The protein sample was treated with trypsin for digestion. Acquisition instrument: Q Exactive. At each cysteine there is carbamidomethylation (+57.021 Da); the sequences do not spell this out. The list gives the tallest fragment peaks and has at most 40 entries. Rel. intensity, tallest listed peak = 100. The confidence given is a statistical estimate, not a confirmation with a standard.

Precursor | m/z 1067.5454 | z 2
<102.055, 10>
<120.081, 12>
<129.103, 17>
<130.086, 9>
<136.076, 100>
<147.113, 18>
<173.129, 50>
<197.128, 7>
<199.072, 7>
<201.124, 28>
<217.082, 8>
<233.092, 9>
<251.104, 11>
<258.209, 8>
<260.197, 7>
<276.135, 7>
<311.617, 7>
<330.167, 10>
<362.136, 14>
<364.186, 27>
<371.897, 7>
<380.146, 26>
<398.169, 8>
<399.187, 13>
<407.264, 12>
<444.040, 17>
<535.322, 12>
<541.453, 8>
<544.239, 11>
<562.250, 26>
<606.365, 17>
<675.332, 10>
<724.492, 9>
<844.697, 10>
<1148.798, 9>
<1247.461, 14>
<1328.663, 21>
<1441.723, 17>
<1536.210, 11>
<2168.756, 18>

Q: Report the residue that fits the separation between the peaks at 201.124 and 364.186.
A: The gap amounts to 163.062; the matching residue is tyrosine (Y) at residue mass 163.063.

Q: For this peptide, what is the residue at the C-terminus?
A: Lysine, i.e. K.

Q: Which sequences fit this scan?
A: SIYSEIIGSETNAYAQFLK
Chance of being right: 99%
Other possibilities: n/a

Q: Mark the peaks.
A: immonium E = 102.055, immonium F = 120.081, y1-H2O = 129.103, y1-NH3 = 130.086, immonium Y = 136.076, y1 = 147.113, a2 = 173.129, internal SE-H2O = 199.072, b2 = 201.124, internal SE = 217.082, internal YS-H2O = 233.092, internal YS = 251.104, y2 = 260.197, internal QF = 276.135, internal SEI = 330.167, internal YSE-H2O = 362.136, b3 = 364.186, internal YSE = 380.146, y3 = 407.264, y4 = 535.322, b5-H2O = 562.250, y5 = 606.365, b6-H2O = 675.332, y12 = 1328.663, y13 = 1441.723

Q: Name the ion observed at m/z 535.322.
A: The m/z 535.322 peak is y4, meaning the last 4 residues (QFLK), charge 1+.